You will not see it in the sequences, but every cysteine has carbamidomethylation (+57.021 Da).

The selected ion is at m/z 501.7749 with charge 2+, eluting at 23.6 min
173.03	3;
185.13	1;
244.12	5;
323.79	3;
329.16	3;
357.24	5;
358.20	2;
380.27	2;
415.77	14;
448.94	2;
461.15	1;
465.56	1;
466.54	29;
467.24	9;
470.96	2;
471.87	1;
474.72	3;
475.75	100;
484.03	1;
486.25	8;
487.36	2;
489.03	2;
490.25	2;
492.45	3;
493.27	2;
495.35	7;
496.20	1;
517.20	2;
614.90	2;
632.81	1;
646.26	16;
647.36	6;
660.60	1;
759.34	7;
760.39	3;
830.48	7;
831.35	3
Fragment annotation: [(173.03, "b(2)"), (244.12, "b(3)"), (323.79, "y(5)(2+)"), (329.16, "a(4)"), (357.24, "b(4)"), (380.27, "y(6)(2+)"), (415.77, "y(7)(2+)"), (486.25, "y(4)"), (487.36, "y(4) M+1"), (517.20, "b(5)"), (646.26, "y(5)"), (647.36, "y(5) M+1"), (759.34, "y(6)"), (760.39, "y(6) M+1"), (830.48, "y(7)"), (831.35, "y(7) M+1")]
Sequence: TAAICPITR [99%]
Mods: only the fixed ones; Chemical formula: C42H75N13O13S; Calculated mass: 1001.5328 Da; Precursor mass error: +2.4 ppm; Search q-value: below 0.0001; Stretches of unproven order: T1-A2, P6-R9

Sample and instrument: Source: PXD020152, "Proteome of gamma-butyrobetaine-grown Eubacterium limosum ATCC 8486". The material is from Eubacterium limosum. Recorded for this sample: strain: ATCC 8486; genome: CP019962.1; material: cells; treatment: gamma-butyrobetaine as growth substrate; dose: 50 mM; medium: defined anaerobic low salt medium. Enzymatic digestion was performed using trypsin. Acquisition instrument: Orbitrap Fusion. Fragment masses are of low resolution, good to about 0.5 m/z.